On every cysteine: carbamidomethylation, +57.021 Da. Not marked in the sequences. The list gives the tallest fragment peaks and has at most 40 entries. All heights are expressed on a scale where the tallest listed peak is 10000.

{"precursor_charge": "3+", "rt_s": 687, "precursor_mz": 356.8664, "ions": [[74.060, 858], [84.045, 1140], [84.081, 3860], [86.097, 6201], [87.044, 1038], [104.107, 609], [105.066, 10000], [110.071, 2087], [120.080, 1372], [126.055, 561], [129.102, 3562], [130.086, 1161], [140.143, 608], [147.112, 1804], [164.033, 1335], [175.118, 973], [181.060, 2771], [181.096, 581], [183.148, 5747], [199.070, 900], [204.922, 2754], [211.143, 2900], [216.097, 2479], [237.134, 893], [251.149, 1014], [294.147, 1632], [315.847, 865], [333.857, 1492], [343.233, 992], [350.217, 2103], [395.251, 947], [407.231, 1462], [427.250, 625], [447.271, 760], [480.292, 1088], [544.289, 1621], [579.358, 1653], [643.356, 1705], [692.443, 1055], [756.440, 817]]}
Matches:
  SQPLVHLM[Oxidation]K - 0.99
Intensity explained: 53%; Taxon: Mus musculus
Ion assignments: 86.097 immonium L/I, 84.081 immonium K-NH3, 129.102 y1-H2O, 216.097 b2, 350.217 int. LVH, 110.071 immonium H, 147.112 y1, 643.356 y5, 579.358 y5-CH4SO, 294.147 y2, 544.289 y4, 407.231 y3, 130.086 y1-NH3, 84.045 immonium Q-NH3, 480.292 y4-CH4SO, 692.443 y6-CH4SO, 343.233 y3-CH4SO, 395.251 y7-CH4SO++, 199.070 b2-NH3, 74.060 y1++, 756.440 y6, 447.271 int. PLVH, 427.250 y7++

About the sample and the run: This sample is of Mus musculus origin. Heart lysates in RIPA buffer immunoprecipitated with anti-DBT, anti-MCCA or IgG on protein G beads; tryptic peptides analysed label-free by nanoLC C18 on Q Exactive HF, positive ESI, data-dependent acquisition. Sample conditions: treatment: anti-DBT antibody pull-down. Digest: trypsin. Fragmentation used: HCD.